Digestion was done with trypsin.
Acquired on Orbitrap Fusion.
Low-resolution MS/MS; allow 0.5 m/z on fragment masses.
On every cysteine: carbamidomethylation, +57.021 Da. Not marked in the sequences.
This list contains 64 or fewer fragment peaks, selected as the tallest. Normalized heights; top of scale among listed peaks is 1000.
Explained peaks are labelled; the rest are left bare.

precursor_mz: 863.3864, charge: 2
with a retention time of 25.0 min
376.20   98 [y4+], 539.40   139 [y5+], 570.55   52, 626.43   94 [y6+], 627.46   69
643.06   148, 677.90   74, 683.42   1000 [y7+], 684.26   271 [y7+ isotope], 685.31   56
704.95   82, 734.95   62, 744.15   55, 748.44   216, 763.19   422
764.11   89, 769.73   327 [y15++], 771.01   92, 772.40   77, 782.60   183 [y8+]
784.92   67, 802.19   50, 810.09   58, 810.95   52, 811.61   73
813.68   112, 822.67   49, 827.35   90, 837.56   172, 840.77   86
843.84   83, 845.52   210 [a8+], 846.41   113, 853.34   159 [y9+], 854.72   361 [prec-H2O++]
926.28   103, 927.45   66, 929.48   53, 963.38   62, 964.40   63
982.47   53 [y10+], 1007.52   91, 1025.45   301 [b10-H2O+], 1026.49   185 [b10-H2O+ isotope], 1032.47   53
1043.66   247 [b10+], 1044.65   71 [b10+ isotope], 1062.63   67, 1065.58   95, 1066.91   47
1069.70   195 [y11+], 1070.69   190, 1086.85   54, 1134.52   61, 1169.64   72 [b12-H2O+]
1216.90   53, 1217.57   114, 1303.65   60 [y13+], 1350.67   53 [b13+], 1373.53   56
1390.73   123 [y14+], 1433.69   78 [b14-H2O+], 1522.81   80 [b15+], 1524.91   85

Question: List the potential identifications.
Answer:
* TSFSSM[Oxidation]SEAVGSYTAGK (99%)

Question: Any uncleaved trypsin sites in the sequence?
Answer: No.